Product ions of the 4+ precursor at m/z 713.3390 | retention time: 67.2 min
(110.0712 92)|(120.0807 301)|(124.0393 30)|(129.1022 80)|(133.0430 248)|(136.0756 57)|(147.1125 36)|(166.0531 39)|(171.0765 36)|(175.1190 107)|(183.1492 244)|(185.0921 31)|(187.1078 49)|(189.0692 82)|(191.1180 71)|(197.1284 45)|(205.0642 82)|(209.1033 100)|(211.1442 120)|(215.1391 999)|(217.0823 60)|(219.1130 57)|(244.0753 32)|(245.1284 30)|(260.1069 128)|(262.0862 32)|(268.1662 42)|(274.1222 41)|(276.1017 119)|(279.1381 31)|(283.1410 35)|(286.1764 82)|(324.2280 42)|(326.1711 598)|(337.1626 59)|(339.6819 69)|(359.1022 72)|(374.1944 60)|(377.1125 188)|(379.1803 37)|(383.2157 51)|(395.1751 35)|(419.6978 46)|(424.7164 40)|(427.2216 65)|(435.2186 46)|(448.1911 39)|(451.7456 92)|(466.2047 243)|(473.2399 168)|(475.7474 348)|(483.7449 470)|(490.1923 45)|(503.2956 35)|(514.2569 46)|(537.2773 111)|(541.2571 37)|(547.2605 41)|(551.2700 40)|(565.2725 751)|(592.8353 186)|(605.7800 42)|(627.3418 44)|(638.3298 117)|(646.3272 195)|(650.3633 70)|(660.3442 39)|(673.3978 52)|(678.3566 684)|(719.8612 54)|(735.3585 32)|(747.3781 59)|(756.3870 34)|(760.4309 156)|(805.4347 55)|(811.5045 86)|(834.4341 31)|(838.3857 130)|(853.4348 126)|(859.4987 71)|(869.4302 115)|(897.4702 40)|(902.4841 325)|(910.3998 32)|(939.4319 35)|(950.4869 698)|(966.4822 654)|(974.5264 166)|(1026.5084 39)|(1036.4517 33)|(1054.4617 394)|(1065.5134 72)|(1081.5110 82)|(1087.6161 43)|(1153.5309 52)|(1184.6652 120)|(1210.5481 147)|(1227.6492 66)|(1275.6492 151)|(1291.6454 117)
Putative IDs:
1) HAGAEVIC[+57.0215]TDVGM[+15.9949]AFPLDPPELMAHR	high, 95%
Chemical formula: C123H192N34O38S3 | Calculated monoisotopic mass: 2849.3299 Da | Mass error: -1.1 ppm | Share of listed intensity explained: 58% | Backbone bonds with an ion: 20 of 25 | Observed mass: 2849.327 Da
Peak assignments: 110.0712 [imm H], 120.0807 [imm F], 133.0430 [imm C(cam)], 175.1190 [y1], 183.1492 [internal-PL-CO], 191.1180 [internal-AF-CO], 205.0642 [internal-GM[+15.9949]], 209.1033 [b2], 211.1442 [internal-PL], 217.0823 [internal-TD], 219.1130 [internal-AF], 244.0753 [internal-C[+57.0215]T-H2O], 245.1284 [internal-FP], 262.0862 [internal-C[+57.0215]T], 274.1222 [internal-IC[+57.0215]], 276.1017 [internal-GM[+15.9949]A], 283.1410 [b6^2], 326.1711 [internal-PLD], 337.1626 [b4], 339.6819 [b7^2], 359.1022 [internal-C[+57.0215]TD-H2O], 377.1125 [internal-C[+57.0215]TD], 383.2157 [y3], 419.6978 [b8^2], 427.2216 [y7^2], 448.1911 [b5-H2O], 466.2047 [b5], 473.2399 [internal-FPLD], 475.7474 [y8^2], 514.2569 [y4], 537.2773 [a6], 547.2605 [b6-H2O], 565.2725 [b6], 605.7800 [b12^2], 627.3418 [y5], 638.3298 [y11^2], 650.3633 [a7], 660.3442 [b7-H2O], 678.3566 [b7], 747.3781 [y13^2], 756.3870 [y6], 838.3857 [b8], 853.4348 [y7], 939.4319 [b9], 950.4869 [y8], 1036.4517 [b10-H2O], 1054.4617 [b10], 1065.5134 [y9], 1153.5309 [b11], 1210.5481 [b12], 1275.6492 [y11]

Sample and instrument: Peptides were produced with trypsin as the protease. Instrument: Orbitrap Exploris 480; fragmentation: HCD.